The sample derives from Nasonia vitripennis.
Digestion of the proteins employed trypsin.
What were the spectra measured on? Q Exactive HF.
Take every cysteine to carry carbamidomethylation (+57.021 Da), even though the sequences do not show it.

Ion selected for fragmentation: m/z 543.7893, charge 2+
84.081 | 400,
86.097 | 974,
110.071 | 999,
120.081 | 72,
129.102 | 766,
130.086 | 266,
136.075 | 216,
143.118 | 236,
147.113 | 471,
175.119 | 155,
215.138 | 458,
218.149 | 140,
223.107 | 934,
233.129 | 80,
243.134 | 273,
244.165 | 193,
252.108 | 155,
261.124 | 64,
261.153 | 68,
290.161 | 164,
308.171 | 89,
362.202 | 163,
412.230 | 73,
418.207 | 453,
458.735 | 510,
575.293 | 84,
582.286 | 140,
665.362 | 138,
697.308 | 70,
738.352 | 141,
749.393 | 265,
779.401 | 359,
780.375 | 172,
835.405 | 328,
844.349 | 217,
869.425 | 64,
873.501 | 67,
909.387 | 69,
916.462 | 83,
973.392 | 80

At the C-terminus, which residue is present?
Lysine, i.e. K.

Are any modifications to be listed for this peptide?
No modification to report.

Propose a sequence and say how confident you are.
#1 GIHNYVNAAK (almost certain)

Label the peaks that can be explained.
84.081 K-NH3 immonium, 86.097 L/I immonium, 110.071 H immonium, 129.102 y1-H2O, 130.086 y1-NH3, 136.075 Y immonium, 143.118 a2, 147.113 y1, 218.149 y2, 252.108 internal HN, 290.161 b3-H2O, 308.171 b3, 458.735 y8++, 665.362 y6, 779.401 y7, 780.375 b7-H2O, 869.425 b8, 916.462 y8
Likely also present: IEM[Oxidation]DGYTNK [z=2] - 243.134 b2, 261.153 y2, 362.202 y3, 582.286 y5, 844.349 y7, 973.392 y8